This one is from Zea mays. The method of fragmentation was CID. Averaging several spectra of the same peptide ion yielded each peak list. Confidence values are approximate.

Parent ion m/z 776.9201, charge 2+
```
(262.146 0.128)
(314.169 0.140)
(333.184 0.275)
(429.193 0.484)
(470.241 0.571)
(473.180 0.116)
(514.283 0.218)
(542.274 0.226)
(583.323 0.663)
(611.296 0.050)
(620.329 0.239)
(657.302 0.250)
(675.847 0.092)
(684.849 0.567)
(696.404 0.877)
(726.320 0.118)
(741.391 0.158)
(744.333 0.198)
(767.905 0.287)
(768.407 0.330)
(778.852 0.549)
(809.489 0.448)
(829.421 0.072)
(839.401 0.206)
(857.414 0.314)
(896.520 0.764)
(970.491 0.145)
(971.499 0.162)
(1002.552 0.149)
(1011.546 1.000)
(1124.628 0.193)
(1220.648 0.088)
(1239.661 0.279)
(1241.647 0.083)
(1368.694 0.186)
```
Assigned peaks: y2 +SR (262.15) | y3 +A (333.18) | y4 +H (470.24) | y5 +L (583.32) | y6 +L (696.40) | y7 +L (809.49) | y8 +S (896.52) | y9 +D (1011.55) | y10 +L (1124.63) | y11 +D (1239.66) | y11^2 (620.33) | y12 +E (1368.69) | y12^2 (684.85) | y13^2 +L (741.39) | b3 +ALE (314.17) | b4 +D (429.19) | b5 +L (542.27) | b6 +D (657.30) | b7 +S (744.33) | b8 +L (857.41) | b9 +L (970.49) | b11 +LH (1220.65) | y12-18^2 (675.85) | b7-18 (726.32) | b8-18 (839.40) | a5 (514.28) | a8 (829.42) | precursor-18^2 (767.91) | EDLD internal (473.18) | precursor-18^2 iso1 (768.41) | b9 iso1 (971.50)
Proposed sequence: ALEDLDSLLLHASR
Confidence in the match: high
PTMs: none; Formula: C67H113N19O23; Theoretical neutral mass: 1551.8257 Da; Explained intensity: 92%; Bonds covered: 12 of 13; Order not shown by the fragments: S13-R14